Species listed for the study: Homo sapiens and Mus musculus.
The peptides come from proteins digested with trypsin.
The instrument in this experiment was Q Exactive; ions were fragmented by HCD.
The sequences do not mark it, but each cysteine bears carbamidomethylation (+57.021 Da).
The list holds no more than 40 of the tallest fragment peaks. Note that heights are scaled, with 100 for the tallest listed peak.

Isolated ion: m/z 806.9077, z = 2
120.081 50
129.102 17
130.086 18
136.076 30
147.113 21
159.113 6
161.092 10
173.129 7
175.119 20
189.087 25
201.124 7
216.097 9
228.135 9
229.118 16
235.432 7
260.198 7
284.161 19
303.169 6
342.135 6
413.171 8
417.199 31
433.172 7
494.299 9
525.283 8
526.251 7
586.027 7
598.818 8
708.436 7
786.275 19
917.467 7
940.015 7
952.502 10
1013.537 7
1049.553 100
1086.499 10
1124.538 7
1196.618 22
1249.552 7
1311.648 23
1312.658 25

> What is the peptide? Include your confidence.
TSIDFPDETLSFIK
Match confidence: almost certain
Alternative assignments: n/a

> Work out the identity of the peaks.
1049.55,y9
120.08,immonium F
417.20,b4
1312.66,y11 13C
189.09,b2
1311.65,y11
1196.62,y10
147.11,y1
284.16,b3-18
130.09,y1-17
129.10,y1-18
229.12,internal-ID
161.09,a2
952.50,y8
494.30,y4
525.28,y9^2
598.82,y10^2
708.44,y6
201.12,internal-SI
260.20,y2
173.13,internal-SI-28

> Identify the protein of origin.
Semaphorin-6D (SEMA6D, Q8NFY4, Homo sapiens), residues 381 to 394.

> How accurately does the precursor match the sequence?
That is an error of -1.5 ppm, since the calculated m/z is 806.9089.

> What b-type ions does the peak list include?
b2 and b4.